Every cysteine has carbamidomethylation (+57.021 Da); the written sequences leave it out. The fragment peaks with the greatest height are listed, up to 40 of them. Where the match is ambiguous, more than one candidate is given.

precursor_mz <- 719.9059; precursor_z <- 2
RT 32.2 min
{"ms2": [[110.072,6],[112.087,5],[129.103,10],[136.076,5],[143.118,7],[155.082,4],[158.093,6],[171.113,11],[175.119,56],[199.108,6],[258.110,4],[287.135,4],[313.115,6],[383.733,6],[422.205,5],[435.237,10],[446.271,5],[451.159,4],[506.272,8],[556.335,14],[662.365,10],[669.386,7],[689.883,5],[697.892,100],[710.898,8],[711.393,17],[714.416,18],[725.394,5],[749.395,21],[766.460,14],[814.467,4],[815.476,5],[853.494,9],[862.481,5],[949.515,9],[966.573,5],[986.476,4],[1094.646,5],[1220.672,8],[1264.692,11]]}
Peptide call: TPEQLRPVTIER, probability 90%
Modifications: none; Formula: C62H107N19O20; Monoisotopic mass: 1437.7940 Da; Share of listed intensity explained: 41%; Source protein: Ribonuclease PH (rph, A0ABY6I996); Location: 8-19; Species: Streptomyces peucetius; Order not shown by the fragments: Q4-R6, P7-E11
Assigned peaks: imm. R-17 = 112.087, y1-17 = 158.093, a2 = 171.113, y1 = 175.119, b2 = 199.108, internal-EQ = 258.110, y2-17 = 287.135, y9(2+) = 556.335, y11(2+) = 669.386, parent-18(2+) = 710.898, parent-17(2+) = 711.393, y6 = 714.416, b6 = 725.394, y7-17 = 853.494, y8-17 = 966.573, b11 = 1264.692

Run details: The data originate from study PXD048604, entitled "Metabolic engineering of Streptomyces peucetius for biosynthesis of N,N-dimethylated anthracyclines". Sample source (organism): Streptomyces peucetius subsp. caesius. The sample was digested using trypsin. Instrument and fragmentation method: Q Exactive HF, HCD.